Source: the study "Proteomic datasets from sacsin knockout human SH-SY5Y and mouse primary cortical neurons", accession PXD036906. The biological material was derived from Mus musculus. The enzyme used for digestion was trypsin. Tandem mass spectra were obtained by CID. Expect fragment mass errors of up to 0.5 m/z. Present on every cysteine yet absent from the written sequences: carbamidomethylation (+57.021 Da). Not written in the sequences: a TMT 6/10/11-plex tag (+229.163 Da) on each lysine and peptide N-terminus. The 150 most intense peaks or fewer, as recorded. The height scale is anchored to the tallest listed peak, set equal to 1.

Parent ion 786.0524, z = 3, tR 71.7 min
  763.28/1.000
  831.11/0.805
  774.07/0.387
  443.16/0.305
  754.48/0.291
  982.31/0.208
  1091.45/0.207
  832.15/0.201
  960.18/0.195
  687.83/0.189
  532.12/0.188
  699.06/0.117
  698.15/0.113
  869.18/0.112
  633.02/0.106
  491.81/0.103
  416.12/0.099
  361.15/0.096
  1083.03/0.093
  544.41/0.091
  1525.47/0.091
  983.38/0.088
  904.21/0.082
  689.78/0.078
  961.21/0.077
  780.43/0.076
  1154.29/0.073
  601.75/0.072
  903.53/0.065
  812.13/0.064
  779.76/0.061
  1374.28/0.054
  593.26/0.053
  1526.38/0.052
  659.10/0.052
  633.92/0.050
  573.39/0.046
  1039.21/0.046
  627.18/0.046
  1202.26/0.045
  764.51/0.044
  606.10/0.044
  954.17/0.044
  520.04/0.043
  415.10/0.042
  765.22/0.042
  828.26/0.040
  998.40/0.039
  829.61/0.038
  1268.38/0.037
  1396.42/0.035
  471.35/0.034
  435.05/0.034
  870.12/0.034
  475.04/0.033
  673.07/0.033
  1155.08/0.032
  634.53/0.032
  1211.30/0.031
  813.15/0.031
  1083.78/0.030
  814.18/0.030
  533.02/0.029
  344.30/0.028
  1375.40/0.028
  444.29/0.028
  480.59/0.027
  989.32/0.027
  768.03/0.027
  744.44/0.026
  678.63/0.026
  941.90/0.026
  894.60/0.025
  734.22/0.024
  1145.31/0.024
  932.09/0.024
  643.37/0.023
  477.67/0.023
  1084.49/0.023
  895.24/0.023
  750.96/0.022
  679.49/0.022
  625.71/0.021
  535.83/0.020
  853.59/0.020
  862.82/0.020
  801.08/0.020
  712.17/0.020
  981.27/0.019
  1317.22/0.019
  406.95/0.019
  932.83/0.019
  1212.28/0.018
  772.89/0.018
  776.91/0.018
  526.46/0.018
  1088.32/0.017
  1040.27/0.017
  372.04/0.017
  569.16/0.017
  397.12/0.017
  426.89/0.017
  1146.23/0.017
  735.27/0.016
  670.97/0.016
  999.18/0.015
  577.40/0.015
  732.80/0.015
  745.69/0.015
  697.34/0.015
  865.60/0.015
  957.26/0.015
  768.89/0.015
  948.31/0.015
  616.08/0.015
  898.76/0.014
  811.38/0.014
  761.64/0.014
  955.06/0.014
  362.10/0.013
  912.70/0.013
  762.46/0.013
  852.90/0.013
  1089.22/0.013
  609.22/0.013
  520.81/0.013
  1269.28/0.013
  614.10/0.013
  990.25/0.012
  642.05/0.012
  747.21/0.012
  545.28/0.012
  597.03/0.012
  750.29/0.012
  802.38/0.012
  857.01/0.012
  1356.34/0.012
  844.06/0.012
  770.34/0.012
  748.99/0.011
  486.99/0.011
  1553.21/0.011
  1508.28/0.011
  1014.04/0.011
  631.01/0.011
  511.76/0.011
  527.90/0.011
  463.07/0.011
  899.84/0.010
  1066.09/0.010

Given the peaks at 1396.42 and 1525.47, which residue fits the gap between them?
The match is glutamate (E): gap 129.05, residue mass 129.04.

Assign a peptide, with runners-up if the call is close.
NVPSAGGGIGDGGQEPTTGNWR (confidence 0.99)

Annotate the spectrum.
y2 = 361.15, y2+i = 362.10, a2 = 415.10, y7²⁺ = 416.12, b2 = 443.16, b2+i = 444.29, y3 = 475.04, b9²⁺ = 491.81, y4 = 532.12, y4+i = 533.02, y9²⁺ = 544.41, y11²⁺ = 601.75, b12²⁺ = 606.10, b4 = 627.18, y5 = 633.02, y5+i = 633.92, y12²⁺ = 659.10, y13²⁺ = 687.83, b5 = 698.15, b14²⁺ = 699.06, y6 = 734.22, b15²⁺ = 763.28, b7 = 812.13, y17²⁺ = 829.61, y7 = 831.11, y7+i = 832.15, b8 = 869.18, b8+i = 870.12, b18-H2O²⁺ or b18-NH3²⁺ = 904.21, y8 = 960.18, y8+i = 961.21, b9 = 982.31, b9+i = 983.38, b10 = 1039.21, b10+i = 1040.27, b21²⁺ = 1091.45, y10 = 1145.31, y10+i = 1146.23, b11 = 1154.29, y11 = 1202.26, b12 = 1211.30, b12+i = 1212.28, b13 = 1268.38, b13+i = 1269.28, y13 = 1374.28, y13+i = 1375.40, b14 = 1396.42, b15 = 1525.47, b15+i = 1526.38

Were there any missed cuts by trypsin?
None were missed.